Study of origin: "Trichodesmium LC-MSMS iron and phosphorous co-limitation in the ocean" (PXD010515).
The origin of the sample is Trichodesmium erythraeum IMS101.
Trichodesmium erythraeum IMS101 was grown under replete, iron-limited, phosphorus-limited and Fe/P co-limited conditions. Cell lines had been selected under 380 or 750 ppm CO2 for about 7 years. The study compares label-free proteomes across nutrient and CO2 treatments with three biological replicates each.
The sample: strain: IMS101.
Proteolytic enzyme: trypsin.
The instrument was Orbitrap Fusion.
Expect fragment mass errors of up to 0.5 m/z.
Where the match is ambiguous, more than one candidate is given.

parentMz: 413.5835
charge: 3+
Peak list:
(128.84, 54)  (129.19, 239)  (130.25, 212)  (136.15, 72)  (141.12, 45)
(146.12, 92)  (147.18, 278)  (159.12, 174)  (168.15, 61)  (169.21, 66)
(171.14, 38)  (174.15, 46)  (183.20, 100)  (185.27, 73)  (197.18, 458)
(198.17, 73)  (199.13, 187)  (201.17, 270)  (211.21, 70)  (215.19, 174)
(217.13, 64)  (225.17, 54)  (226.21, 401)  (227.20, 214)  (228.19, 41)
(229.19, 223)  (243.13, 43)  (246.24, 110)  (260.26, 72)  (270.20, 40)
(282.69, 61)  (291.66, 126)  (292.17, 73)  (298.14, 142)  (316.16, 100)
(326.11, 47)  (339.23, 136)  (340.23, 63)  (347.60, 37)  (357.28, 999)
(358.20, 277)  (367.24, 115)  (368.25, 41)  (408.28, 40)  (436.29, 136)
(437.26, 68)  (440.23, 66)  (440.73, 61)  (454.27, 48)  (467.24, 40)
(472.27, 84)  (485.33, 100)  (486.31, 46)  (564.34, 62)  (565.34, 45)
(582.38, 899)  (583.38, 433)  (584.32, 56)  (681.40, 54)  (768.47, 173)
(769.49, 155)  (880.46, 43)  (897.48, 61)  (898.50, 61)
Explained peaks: 357.28 y3; 582.38 y5; 583.38 y5 isotope; 147.18 y1; 358.20 y3 isotope; 129.19 y1-H2O; 215.19 a2; 768.47 y7; 339.23 y3-H2O; 291.66 y5++; 485.33 y4; 260.26 y2; 897.48 y8; 681.40 y6; 225.17 b2-H2O; 880.46 y8-NH3
Leading candidate: ELVESVPKPLK
Conf.: confident, 99%
Close rivals: none
PTMs: none
Molecular formula: C57H99N13O17
Mass error: +0.4 ppm
Explained intensity: 46%
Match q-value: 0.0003
Protein: Large ribosomal subunit protein bL12 (rplL, Q119S9)
Residues: 98-108
Organism: Trichodesmium erythraeum
Precursor neutral mass: 1237.729 Da
Order not shown by the fragments: E1-V3